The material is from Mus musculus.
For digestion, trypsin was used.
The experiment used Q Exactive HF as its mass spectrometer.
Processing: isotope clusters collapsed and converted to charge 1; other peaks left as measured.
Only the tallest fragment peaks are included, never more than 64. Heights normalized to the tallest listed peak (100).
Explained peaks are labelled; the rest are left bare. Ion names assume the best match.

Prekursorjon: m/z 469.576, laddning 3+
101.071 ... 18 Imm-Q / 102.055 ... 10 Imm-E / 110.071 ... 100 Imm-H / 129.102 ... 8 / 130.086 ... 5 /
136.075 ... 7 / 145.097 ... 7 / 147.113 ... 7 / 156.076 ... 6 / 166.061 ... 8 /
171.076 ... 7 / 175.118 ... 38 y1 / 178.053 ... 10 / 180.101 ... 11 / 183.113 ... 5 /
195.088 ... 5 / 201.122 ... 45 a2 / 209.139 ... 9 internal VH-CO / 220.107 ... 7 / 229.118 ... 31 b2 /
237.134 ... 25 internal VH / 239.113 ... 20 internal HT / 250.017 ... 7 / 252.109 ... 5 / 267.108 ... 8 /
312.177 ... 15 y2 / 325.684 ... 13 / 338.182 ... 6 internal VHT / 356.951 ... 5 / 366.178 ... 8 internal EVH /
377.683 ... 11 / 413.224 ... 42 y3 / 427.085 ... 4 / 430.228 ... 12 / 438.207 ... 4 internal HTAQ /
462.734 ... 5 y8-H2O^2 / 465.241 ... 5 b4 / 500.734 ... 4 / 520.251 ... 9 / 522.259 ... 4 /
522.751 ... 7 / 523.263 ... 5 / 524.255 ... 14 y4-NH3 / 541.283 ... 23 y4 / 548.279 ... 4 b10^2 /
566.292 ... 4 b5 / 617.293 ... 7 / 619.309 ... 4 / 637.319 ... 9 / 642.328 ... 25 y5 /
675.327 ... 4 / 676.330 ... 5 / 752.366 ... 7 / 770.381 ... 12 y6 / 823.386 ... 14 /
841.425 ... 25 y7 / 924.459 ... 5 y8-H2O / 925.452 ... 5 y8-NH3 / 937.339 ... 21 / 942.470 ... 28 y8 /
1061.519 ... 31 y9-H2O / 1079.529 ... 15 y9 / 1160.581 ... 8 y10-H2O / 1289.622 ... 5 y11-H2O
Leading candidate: VEVHTAQTQTHR
Estimated confidence: 99%
Elemental formula: C58H95N21O20 | Explained intensity: 69% | Bond coverage: 10 of 11 | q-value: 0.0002 | Neutral mass: 1405.706 Da